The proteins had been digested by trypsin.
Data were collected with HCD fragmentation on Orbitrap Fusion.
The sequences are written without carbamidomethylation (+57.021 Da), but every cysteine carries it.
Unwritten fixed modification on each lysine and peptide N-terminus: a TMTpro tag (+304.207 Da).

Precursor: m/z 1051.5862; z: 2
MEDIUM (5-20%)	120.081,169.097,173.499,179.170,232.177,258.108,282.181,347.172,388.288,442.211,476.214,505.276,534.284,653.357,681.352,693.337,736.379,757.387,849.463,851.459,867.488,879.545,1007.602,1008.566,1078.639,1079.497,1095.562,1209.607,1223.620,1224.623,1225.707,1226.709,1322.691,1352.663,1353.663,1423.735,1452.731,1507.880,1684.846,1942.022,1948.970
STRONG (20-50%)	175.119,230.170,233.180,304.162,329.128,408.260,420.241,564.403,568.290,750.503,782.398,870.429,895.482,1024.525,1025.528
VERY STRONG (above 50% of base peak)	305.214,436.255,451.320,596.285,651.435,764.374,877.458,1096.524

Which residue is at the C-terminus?
K (lysine).

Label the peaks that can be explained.
y1 at 451.320, b1 at 436.255, b2 at 596.285, y3 at 651.435, b4 at 764.374, intact tag at 305.214, b5 at 877.458, a2 at 568.290, y2 at 564.403, a1 at 408.260, b6 iso1 at 1025.528, y4 at 750.503, internal CPA at 329.128, b6 at 1024.525, a4 at 736.379, y8 iso1 at 1226.709, a5 at 849.463, y7 at 1078.639, b9 iso1 at 1353.663, b7 at 1095.562, internal PAI at 282.181, y8 at 1225.707, y5 at 879.545, internal CPAI at 442.211, internal PA at 169.097, b9 at 1352.663, internal FAQ at 347.172, y6 at 1007.602, internal QE at 258.108, immonium F at 120.081, b8 at 1223.620, internal FAQE at 476.214, b3 at 693.337

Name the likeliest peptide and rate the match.
MCPAIFAQEVSLK
Certainty: 99%

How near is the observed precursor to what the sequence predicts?
The expected m/z is 1051.5853, making the error +0.8 ppm.

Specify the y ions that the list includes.
y1, y2, y3, y4, y5, y6, y7 and y8.

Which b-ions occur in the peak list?
b1, b2, b3, b4, b5, b6, b7, b8 and b9.